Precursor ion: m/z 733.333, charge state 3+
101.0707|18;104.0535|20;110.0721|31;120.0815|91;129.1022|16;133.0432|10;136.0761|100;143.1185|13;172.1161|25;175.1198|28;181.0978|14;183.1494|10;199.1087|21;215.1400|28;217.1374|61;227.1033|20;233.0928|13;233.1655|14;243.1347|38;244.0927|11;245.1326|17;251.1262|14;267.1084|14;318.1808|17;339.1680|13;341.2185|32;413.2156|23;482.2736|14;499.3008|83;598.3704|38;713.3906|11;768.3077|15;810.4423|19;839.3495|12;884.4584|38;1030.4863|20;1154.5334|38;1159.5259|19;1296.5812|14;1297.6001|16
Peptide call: LEMFVYC(+57.02)TPEESDAIHEK [0.60]
Measured neutral mass: 2196.977 Da
Ion assignments: 104.0535 = imm. M | 110.0721 = imm. H | 120.0815 = imm. F | 129.1022 = y1-H2O | 133.0432 = imm. C(cam) | 136.0761 = imm. Y | 215.1400 = a2 | 243.1347 = b2 | 413.2156 = y3 | 1154.5334 = y10
Looks chimeric with: MIYDYSVQDAQGNDVPLNR (3+, m/z 733.35): 175.1198 = y1 | 245.1326 = b2 | 499.3008 = y4 | 598.3704 = y5 | 713.3906 = y6 | 884.4584 = y8

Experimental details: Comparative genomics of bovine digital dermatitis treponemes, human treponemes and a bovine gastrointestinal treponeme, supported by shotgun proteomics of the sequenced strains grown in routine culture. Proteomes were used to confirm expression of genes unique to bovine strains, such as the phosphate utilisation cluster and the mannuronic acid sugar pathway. Sample details: material: cell pellet. Cleaved with trypsin. MS used: Q Exactive.